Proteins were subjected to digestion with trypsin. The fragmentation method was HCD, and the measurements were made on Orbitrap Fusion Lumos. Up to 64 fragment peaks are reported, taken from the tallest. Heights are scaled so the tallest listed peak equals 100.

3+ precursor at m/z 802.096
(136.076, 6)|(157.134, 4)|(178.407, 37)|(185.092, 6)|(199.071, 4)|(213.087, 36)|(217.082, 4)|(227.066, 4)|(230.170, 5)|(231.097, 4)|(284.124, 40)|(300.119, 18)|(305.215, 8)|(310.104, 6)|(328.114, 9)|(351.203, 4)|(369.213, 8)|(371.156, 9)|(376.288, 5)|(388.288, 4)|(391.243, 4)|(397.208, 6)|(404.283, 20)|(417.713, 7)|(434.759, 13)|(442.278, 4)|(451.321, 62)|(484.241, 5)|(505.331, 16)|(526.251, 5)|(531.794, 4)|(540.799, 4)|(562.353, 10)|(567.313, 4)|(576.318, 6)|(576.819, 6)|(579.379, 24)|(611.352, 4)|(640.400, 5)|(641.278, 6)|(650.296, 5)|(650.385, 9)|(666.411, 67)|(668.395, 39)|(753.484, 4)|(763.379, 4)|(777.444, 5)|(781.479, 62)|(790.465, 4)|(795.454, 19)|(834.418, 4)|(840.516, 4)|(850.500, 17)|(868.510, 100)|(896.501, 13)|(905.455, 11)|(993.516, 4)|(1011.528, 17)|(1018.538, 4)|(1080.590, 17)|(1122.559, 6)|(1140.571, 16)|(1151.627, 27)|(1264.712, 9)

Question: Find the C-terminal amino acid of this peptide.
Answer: K, lysine.

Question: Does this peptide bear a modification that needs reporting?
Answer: Yes. Reportable: a TMTpro tag on the N-terminus and a TMTpro tag on K16.

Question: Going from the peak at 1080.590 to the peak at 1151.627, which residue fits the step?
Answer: The gap comes to 71.037. The residue that fits is alanine (A), residue mass 71.037.

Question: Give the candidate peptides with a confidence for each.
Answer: {"(tmtpro)-VTYLSPDAIEDTESQK(tmtpro)": "99%"}

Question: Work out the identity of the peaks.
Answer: 451.321 -> y1, 579.379 -> y2, 666.411 -> y3, 795.454 -> y4, 896.501 -> y5, 1011.528 -> y6, 1140.571 -> y7, 404.283 -> b1, 505.331 -> b2, 668.395 -> b3, 781.479 -> b4, 868.510 -> b5, 1080.590 -> b7, 1151.627 -> b8, 1264.712 -> b9, 562.353 -> y2-NH3, 777.444 -> y4-H2O, 993.516 -> y6-H2O, 1122.559 -> y7-H2O, 650.385 -> b3-H2O, 850.500 -> b5-H2O, 376.288 -> a1, 640.400 -> a3, 753.484 -> a4, 840.516 -> a5, 185.092 -> SP internal, 199.071 -> DT-H2O internal, 213.087 -> PD internal, 217.082 -> DT internal, 231.097 -> TE internal, 284.124 -> PDA internal, 300.119 -> SPD internal, 371.156 -> SPDA internal, 397.208 -> PDAI internal, 526.251 -> PDAIE internal, 641.278 -> PDAIED internal, 136.076 -> immonium Y, 305.215 -> whole tag